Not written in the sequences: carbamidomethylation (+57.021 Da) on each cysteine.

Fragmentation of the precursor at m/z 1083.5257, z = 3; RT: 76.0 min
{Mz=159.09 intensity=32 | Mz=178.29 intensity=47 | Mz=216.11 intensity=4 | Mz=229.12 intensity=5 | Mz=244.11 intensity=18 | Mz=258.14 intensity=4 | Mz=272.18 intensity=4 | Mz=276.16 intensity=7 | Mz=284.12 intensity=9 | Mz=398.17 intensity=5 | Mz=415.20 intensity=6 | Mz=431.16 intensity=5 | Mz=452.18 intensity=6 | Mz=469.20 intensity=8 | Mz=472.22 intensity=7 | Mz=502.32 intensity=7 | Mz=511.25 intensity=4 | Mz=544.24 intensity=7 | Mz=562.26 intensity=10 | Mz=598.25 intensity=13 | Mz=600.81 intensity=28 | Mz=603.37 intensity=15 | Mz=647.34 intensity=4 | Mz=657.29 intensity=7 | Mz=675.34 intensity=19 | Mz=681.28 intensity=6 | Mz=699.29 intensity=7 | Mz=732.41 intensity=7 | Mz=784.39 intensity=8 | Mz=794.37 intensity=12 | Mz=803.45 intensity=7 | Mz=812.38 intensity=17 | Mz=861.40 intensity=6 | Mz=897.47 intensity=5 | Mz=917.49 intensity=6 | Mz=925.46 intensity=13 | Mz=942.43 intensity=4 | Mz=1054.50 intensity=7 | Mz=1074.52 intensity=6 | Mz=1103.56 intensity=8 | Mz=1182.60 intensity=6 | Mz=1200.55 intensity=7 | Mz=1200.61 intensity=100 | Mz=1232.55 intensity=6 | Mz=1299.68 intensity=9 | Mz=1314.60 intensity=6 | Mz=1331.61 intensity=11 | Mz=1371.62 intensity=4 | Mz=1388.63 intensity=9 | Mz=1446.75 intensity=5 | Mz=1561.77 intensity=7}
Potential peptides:
- TAEM(+15.99)LLGEQENVGWIDFVPGENAETLIEK (confidence 99%)
PTMs: oxidation on M4
Intensity explained: 75%
Cleavages seen: 17 of 28
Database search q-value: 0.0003
Protein match: PTS system mannose-specific EIIAB component (manX, P69799)
Residues: 20-48
Species: Escherichia coli
Residues whose order the peaks leave open: T1-L5, G7-E8, Q9-N11, W14-I15, G20-E21, E28-K29
Matched peaks: imm W (159.09), GW-CO internal (216.11), ID internal (229.12), GW internal (244.11), y(2)-H2O (258.14), y(2) (276.16), b(3)-H2O (284.12), PGEN internal (398.17), WID internal (415.20), b(4)-H2O (431.16), PGENA internal (469.20), GWID internal (472.22), y(4) (502.32), b(5)-H2O (544.24), b(5) (562.26), PGENAE internal (598.25), y(11) 2+ (600.81), y(5) (603.37), a(6) (647.34), b(6) (675.34), y(6) (732.41), y(7) (803.45), b(8) (861.40), y(8) (917.49), b(9)-CH4SO (925.46), b(10)-CH4SO (1054.50), y(10) (1103.56), y(11)-H2O (1182.60), y(11) (1200.61), b(11) (1232.55), y(12) (1299.68), b(12)-NH3 (1314.60), b(12) (1331.61), b(13)-NH3 (1371.62), b(13) (1388.63), y(13) (1446.75), y(14) (1561.77)

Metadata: Sampled organism(s): Escherichia coli. The study develops and validates false-discovery-rate estimation for protein-protein interactions identified by crosslinking mass spectrometry in E. coli. In this dataset, complexes affinity-purified from E. coli K12 strains with endogenously SPA-tagged RpoB, NusG or YacL were crosslinked with the photoactivatable crosslinker sulfo-SDA. Crosslinked peptides were separated by size exclusion and acquired per fraction in duplicate injections to map the binding site of YacL on RNA polymerase. Conditions of this sample: run type: fraction series; strain: K12; material: affinity pull-down eluate from cell lysate; genotype: SPA-tagged nusG; treatment: anti-FLAG pull-down, bait NusG; extract: sulfo-SDA crosslinked tryptic peptides, peptide size exclusion fraction; fraction: SEC fraction 07. Peptides were generated by digestion with trypsin. Run on Orbitrap Fusion Lumos.